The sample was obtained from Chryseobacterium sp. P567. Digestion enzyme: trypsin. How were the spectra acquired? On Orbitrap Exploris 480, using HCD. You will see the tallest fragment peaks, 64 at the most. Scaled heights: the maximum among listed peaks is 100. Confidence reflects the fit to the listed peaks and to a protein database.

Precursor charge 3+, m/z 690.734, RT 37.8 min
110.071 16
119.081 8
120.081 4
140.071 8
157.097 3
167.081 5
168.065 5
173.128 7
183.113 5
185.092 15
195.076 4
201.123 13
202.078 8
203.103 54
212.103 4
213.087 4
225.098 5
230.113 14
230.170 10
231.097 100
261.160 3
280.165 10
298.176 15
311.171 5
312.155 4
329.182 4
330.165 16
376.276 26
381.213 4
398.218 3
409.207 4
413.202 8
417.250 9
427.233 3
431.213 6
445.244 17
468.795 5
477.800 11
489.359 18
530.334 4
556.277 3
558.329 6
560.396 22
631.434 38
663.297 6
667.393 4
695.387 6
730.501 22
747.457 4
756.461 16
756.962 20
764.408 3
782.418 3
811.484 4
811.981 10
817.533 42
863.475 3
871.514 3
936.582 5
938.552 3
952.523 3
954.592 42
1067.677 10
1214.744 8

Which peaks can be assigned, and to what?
{"376.276": "y1", "489.359": "y2", "560.396": "y3", "631.434": "y4", "730.501": "y5", "817.533": "y6", "954.592": "y7", "477.800": "y7 2+", "1067.677": "y8", "1214.744": "y9", "756.461": "y12 2+", "231.097": "b2", "330.165": "b3", "431.213": "b4", "936.582": "y7-H2O", "468.795": "y7-H2O 2+", "747.457": "y12-H2O 2+", "811.484": "y13-H2O 2+", "811.981": "y13-NH3 2+", "213.087": "b2-H2O", "312.155": "b3-H2O", "413.202": "b4-H2O", "782.418": "b15-H2O 2+", "203.103": "a2", "157.097": "int. PS-CO", "167.081": "int. PS-H2O", "173.128": "int. VT-CO", "183.113": "int. VT-H2O", "185.092": "int. PS", "201.123": "int. VT", "212.103": "int. TQ-H2O", "225.098": "int. HS", "230.113": "int. TQ", "261.160": "int. IF", "280.165": "int. PSI-H2O", "298.176": "int. PSI", "311.171": "int. VTQ-H2O", "329.182": "int. VTQ", "398.218": "int. FIH", "445.244": "int. PSIF", "558.329": "int. PSIFI", "695.387": "int. PSIFIH", "110.071": "imm(H)", "120.081": "imm(F)", "230.170": "whole tag", "756.962": "y12 2+ isotope"}

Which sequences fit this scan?
TEVTQPSIFIHSVAALK[TMT6plex]
Est. probability: 0.99

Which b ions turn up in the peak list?
b2, b3 and b4.

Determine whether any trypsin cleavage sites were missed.
The peptide contains none.

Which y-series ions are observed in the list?
y1, y2, y3, y4, y5, y6, y7, y8, y9 and y12.